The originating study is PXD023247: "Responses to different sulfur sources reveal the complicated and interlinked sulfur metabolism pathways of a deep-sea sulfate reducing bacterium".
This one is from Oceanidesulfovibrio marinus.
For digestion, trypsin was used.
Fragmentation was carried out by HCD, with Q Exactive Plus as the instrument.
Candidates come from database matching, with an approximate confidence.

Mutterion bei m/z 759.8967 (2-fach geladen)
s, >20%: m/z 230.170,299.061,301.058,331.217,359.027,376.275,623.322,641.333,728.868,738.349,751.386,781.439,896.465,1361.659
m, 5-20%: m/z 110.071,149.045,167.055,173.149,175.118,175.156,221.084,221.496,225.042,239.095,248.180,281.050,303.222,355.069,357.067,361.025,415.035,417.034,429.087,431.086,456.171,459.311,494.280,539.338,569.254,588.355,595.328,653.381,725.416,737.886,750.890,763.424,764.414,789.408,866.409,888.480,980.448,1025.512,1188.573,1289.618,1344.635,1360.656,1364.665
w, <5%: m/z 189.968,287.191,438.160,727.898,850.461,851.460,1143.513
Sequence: (tmt)-TYEN(deam)QNYK(tmt)
P(correct): 99%
Could also be: none found
Modifications: a TMT 6/10/11-plex tag on the N-terminus, deamidation on N4 and a TMT 6/10/11-plex tag on K8; Monoisotopic mass: 1517.7768 Da; Intensity explained: 49%; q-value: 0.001; Precursor neutral mass: 1517.779 Da; Residues whose order the peaks leave open: none
Fragment matches:
intact tag	230.170
a1	303.222
b1	331.217
y1	376.275
b2	494.280
y2	539.338
a3	595.328
b3	623.322
y3	653.381
b4	738.349
precursor-18(2+)	750.890
precursor-17(2+)	751.386
y4-18	763.424
y4-17	764.414
y4	781.439
b5	866.409
y5	896.465
b6	980.448
y6	1025.512
b7	1143.513
y7	1188.573